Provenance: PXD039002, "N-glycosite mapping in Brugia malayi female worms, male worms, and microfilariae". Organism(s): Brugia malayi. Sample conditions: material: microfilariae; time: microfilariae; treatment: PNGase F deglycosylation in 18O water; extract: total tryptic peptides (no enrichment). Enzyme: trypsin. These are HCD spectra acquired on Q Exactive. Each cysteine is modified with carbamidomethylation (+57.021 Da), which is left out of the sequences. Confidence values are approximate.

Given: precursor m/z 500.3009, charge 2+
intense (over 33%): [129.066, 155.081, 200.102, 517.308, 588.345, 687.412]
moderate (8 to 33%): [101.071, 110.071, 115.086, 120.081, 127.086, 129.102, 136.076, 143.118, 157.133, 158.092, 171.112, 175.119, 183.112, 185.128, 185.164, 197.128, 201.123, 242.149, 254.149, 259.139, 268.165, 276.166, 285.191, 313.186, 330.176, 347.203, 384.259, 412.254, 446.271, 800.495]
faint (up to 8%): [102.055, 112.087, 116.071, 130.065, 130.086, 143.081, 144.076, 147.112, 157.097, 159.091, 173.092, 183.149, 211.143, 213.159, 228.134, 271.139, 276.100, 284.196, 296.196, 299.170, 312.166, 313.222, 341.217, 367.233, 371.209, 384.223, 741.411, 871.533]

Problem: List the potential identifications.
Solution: GAALVAAVATR
ID confidence: almost certain

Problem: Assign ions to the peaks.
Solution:
* 101.071 = a2
* 112.087 = imm(R-NH3)
* 115.086 = int AA-CO
* 129.066 = b2
* 143.081 = int AA
* 143.118 = int VA-CO
* 155.081 = int AT-H2O
* 157.133 = int AL-CO
* 158.092 = y1-NH3
* 171.112 = int VA
* 173.092 = int AT
* 175.119 = y1
* 185.128 = int AL
* 185.164 = int LV-CO
* 200.102 = b3
* 213.159 = int LV
* 242.149 = int VAA
* 259.139 = y2-NH3
* 276.166 = y2
* 284.196 = int ALV
* 285.191 = a4
* 313.186 = b4
* 330.176 = y3-NH3
* 341.217 = int VAAV
* 347.203 = y3
* 384.259 = a5
* 412.254 = b5
* 446.271 = y4
* 517.308 = y5
* 588.345 = y6
* 687.412 = y7
* 800.495 = y8
* 871.533 = y9

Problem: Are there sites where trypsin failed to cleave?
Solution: None were missed.

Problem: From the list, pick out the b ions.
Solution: b2, b3, b4 and b5.

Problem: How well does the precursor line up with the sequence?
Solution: The m/z calculates to 500.3009, so the error is 0.0 ppm.

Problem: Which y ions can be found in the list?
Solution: y1, y2, y3, y4, y5, y6, y7, y8 and y9.